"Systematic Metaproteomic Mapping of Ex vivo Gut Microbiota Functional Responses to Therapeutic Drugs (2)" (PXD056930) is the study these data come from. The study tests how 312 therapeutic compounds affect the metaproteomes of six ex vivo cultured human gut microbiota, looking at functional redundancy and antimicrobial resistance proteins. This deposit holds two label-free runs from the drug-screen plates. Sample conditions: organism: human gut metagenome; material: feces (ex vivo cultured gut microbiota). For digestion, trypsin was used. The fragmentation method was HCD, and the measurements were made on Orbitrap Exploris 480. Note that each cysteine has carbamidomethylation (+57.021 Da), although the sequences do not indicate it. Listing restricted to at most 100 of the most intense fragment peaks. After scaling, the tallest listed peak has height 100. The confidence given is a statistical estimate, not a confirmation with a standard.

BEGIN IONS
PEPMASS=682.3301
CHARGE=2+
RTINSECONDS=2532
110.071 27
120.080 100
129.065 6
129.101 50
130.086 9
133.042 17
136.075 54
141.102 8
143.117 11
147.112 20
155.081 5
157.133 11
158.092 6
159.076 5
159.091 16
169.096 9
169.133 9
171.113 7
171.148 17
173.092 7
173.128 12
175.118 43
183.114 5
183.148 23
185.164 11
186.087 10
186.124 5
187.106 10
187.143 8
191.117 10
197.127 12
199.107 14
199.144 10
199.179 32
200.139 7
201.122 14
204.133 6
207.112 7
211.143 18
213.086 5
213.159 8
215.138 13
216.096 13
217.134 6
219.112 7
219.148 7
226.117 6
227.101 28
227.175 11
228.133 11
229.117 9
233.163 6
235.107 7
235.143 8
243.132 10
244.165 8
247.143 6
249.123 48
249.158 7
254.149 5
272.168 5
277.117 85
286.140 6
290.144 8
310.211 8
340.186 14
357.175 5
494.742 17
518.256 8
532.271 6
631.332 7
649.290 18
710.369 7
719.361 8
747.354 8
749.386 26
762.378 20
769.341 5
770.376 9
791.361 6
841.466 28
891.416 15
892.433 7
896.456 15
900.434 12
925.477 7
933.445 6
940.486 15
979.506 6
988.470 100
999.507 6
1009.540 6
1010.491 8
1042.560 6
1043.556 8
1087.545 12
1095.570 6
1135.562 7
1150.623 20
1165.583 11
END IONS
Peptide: FEVPEIMVEDR
Match probability: 99%
Close rivals: nothing close
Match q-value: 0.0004
Measured neutral mass: 1362.646 Da
Annotation:
ion	m/z
y1	175.118
y2	290.144
y4	518.256
y5	649.290
y6	762.378
y7	891.416
y8	988.470
y8 2+	494.742
y9	1087.545
b2	277.117
y1-NH3	158.092
a2	249.123
internal PEI	340.186
imm. F	120.080